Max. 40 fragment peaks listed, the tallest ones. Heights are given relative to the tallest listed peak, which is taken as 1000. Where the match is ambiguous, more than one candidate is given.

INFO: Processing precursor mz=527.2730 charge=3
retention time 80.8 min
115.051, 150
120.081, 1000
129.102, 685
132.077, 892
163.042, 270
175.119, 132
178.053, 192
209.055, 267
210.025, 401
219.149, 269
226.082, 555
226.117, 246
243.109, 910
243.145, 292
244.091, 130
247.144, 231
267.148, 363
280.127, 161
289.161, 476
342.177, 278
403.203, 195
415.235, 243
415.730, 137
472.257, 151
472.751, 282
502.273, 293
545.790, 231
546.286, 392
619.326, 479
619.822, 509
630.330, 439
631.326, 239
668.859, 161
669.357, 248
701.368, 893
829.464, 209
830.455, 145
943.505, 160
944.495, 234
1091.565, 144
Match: NQVFFN[Deamidated]KAQVNNR - 75% / NQVFFNKAQVNNR as its M+1 isotope - 20%
Deamidation and a 13C precursor both add about 1 Da.
Annotation (best match): 175.119 -> y1, 289.161 -> y2, 403.203 -> y3, 502.273 -> y4, 630.330 -> y5, 701.368 -> y6, 829.464 -> y7, 415.235 -> y7²⁺, 944.495 -> y8, 472.751 -> y8²⁺, 1091.565 -> y9, 546.286 -> y9²⁺, 619.822 -> y10²⁺, 669.357 -> y11²⁺, 243.109 -> b2, 342.177 -> b3, 226.082 -> b2-NH3, 219.149 -> int(VF-CO), 247.144 -> int(VF), 120.081 -> Imm-F

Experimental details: The proteins had been digested by trypsin. What were the spectra measured on? Q Exactive.